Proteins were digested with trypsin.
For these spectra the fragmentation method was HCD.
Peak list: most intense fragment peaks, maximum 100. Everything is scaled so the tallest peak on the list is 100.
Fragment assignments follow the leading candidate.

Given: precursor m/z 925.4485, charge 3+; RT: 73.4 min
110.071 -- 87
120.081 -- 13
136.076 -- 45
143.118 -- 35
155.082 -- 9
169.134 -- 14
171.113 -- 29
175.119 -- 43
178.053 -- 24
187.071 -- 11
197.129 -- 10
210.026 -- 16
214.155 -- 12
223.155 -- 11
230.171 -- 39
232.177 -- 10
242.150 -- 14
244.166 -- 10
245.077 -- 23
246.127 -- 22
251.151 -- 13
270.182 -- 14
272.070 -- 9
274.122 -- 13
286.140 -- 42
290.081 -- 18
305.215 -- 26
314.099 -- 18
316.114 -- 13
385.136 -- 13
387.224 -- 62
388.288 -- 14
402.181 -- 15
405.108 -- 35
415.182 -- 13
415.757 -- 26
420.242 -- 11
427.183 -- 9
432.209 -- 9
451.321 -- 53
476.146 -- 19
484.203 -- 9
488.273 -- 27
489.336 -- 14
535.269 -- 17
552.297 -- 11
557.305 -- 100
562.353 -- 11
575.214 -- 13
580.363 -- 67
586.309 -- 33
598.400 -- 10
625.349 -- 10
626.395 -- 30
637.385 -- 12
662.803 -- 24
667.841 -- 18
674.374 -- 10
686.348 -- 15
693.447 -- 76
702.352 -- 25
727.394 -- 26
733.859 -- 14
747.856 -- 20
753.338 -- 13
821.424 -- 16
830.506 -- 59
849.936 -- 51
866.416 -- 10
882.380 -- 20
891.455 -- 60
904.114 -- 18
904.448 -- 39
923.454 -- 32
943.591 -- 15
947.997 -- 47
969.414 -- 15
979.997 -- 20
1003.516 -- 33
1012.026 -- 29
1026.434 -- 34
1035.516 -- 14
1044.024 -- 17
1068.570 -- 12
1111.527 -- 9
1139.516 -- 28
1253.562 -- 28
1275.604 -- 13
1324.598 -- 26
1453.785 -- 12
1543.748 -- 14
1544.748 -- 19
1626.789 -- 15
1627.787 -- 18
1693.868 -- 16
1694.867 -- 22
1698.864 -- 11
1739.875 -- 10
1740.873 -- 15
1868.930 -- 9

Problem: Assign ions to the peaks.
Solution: 175.12 [y1+ +R]; 557.31 [y5+]; 686.35 [y6+ +E]; 625.35 [y8++ +MK(tmtpro)]; 1453.79 [y10+ +GF]; 727.39 [y10++]; 821.42 [y12++ +GM]; 1698.86 [y13+ +G]; 849.94 [y13++]; 923.45 [y14++ +M(ox)]; 980.00 [y15++ +I]; 1044.02 [y16++ +Q]; 171.11 [b2+ +VA]; 286.14 [b3+ +D]; 415.18 [b4+ +E]; 575.21 [b5+ +C(cam)]; 891.46 [y14-CH4SO++]; 948.00 [y15-CH4SO++]; 1012.03 [y16-CH4SO++]; 1035.52 [y16-NH3++]; 143.12 [a2+]; 904.11 [parent-CH4SO+++]; 316.11 [internal-ADE]; 402.18 [internal-C(cam)IQ]; 405.11 [internal-DEC(cam)]; 476.15 [internal-ADEC(cam)]; 120.08 [imm F]; 305.22 [cleaved tag]; 904.45 [parent-CH4SO+++ isotope]

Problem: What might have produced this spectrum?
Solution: VADEC(cam)IQIM(ox)GGMGFMK(tmtpro)EPGVER, 99%